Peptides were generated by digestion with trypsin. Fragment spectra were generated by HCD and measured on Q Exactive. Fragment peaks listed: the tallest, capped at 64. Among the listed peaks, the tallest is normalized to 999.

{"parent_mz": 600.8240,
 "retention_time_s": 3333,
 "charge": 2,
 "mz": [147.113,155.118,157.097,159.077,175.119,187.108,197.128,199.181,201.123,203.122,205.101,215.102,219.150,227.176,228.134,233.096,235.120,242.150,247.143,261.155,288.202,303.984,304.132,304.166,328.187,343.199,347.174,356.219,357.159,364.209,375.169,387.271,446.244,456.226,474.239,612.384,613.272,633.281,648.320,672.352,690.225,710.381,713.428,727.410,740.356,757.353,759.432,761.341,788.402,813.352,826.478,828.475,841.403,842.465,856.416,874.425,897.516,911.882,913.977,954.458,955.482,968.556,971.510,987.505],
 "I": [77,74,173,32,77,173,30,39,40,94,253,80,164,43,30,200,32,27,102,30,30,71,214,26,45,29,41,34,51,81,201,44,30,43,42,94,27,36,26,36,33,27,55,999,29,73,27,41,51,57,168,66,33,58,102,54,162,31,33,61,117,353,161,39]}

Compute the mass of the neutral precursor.
A neutral mass of 1199.633 Da follows from (m/z − 1.00728) × 2.

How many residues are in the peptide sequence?
It contains 11 residues.

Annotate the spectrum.
175.119  y1
288.202  y2
387.271  y3
727.410  y6
364.209  y6++
826.478  y7
897.516  y8
968.556  y9
233.096  b2
304.132  b3
375.169  b4
474.239  b5
710.381  y6-NH3
357.159  b4-H2O
456.226  b5-H2O
205.101  a2
347.174  a4
446.244  a5
187.108  int(DV-CO)
197.128  int(VP)
215.102  int(DV)
242.150  int(AAV)
328.187  int(DVI)

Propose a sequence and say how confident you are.
- TMAAVPQDVIR, 99%